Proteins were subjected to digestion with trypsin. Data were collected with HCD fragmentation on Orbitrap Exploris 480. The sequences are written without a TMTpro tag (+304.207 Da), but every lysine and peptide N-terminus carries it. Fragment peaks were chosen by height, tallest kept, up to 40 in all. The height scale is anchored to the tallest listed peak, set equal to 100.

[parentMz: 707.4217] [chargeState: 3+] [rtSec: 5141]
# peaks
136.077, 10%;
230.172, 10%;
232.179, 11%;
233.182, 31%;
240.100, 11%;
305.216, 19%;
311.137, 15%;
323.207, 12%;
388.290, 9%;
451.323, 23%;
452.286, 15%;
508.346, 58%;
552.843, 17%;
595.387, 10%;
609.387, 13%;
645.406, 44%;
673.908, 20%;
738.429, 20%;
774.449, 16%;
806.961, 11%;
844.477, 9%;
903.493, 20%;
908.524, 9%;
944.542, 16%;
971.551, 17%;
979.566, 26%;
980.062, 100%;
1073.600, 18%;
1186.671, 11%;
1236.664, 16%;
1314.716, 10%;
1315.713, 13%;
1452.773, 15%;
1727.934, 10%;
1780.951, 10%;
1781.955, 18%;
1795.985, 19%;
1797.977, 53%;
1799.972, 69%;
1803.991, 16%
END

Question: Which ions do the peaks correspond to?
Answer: imm Y 136.077, cleaved tag 305.216, y3²⁺ 323.207, y1 451.323, b1 452.286, y2 508.346, b4²⁺ 552.843, b5²⁺ 609.387, y3 645.406, b6²⁺ 673.908, b7²⁺ 738.429, y4 774.449, b8²⁺ 806.961, y5 903.493, y7 1073.600, y8 1236.664

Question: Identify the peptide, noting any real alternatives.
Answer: {"FKYGIEEHGK": "very high"}